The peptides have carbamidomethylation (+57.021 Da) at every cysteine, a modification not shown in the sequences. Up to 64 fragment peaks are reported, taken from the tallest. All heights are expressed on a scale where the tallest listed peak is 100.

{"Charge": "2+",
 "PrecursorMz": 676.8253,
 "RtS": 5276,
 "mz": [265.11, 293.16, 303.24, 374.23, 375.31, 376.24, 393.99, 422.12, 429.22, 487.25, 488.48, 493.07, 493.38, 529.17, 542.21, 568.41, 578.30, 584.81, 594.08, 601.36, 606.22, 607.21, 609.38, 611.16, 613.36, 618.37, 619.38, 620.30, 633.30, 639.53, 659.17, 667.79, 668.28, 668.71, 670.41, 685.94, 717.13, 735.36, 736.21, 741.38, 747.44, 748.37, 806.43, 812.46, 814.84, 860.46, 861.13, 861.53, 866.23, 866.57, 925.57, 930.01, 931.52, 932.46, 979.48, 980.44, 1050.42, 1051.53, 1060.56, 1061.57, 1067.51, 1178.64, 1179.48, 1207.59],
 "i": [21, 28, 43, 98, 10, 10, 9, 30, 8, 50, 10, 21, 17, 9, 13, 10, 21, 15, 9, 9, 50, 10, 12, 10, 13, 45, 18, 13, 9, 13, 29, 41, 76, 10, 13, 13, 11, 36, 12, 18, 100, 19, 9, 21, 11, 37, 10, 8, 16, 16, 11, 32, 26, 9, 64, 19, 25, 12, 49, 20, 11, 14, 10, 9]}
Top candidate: YEEALEMLAQR (confidence 99%)
Molecular formula: C58H93N15O20S; Matched intensity: 69%; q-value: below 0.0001; Protein's organism: Prymnesium parvum; Observed mass: 1351.636 Da; Order not fixed by the main ion series: Y1-E2
Peak assignments:
- y2, 303.24
- y3, 374.23
- y4, 487.25
- y5, 618.37
- y6, 747.44
- y7, 860.46
- y8, 931.52
- y9, 1060.56
- b2, 293.16
- b3, 422.12
- b4, 493.07
- b5, 606.22
- b6, 735.36
- b7, 866.23
- b8, 979.48
- b9, 1050.42
- b10, 1178.64
- y5-NH3, 601.36
- a2, 265.11
- a5, 578.30
- precursor-H2O²⁺, 668.28
- y3 iso1, 375.31
- b5 iso1, 607.21
- y5 iso1, 619.38
- b6 iso1, 736.21
- y6 iso1, 748.37
- y8 iso1, 932.46
- b8 iso1, 980.44
- b9 iso1, 1051.53
- y9 iso1, 1061.57
- b10 iso1, 1179.48

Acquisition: The sample derives from Prymnesium parvum. Recorded for this sample: strain: 12B1; material: lyophilized cell pellet; extract: tryptic peptides (urea/SDS lysate). Proteolysis: trypsin. Recorded with CID fragmentation (instrument: Orbitrap Fusion). Fragment masses are of low resolution, good to about 0.5 m/z.